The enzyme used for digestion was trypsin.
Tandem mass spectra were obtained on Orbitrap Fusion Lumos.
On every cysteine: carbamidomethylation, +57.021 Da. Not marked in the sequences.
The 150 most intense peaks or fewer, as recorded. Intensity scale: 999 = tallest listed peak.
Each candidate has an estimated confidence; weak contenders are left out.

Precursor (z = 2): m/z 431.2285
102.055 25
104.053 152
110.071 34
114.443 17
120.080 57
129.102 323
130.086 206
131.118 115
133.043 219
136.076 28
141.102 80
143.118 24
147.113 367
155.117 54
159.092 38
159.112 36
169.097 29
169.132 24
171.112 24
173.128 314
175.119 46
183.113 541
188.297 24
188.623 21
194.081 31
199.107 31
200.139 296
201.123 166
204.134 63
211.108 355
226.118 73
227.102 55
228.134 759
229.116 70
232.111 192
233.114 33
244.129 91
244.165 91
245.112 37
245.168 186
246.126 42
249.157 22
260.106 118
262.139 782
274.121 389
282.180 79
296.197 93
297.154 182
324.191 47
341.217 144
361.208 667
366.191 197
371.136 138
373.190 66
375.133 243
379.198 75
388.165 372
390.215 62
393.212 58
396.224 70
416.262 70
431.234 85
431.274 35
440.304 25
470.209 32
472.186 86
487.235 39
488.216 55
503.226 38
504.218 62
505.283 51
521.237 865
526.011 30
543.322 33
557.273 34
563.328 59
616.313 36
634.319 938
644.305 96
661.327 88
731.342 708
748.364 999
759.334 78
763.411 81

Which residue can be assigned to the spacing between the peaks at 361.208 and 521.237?
The gap comes to 160.029. The residue that fits is cysteine (C) with carbamidomethylation, residue mass 160.031.

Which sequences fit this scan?
LNLCVDK, good; alternatively LNICVDK, speculative
The I/L forms fit the peaks equally well.

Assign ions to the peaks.
y1-18 at 129.102 | y1-17 at 130.086 | imm. C(cam) at 133.043 | y1 at 147.113 | a2 at 200.139 | b2-17 at 211.108 | b2 at 228.134 | int. CV-28 at 232.111 | int. CV-28 13C at 233.114 | y2-18 at 244.129 | y2-17 at 245.112 | int. LC-28 at 246.126 | int. CV at 260.106 | y2 at 262.139 | int. LC at 274.121 | b3-17 at 324.191 | b3 at 341.217 | y3 at 361.208 | int. LCV at 373.190 | int. CVD at 375.133 | int. NLC at 388.165 | int. NLCV at 487.235 | int. LCVD at 488.216 | y4-18 at 503.226 | y4 at 521.237 | y5-18 at 616.313 | y5 at 634.319 | y6-17 at 731.342 | y6 at 748.364

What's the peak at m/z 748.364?
Ion y6 is the peak at m/z 748.364: the last 6 residues (NLCVDK), charge 1+.

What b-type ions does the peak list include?
b2 and b3.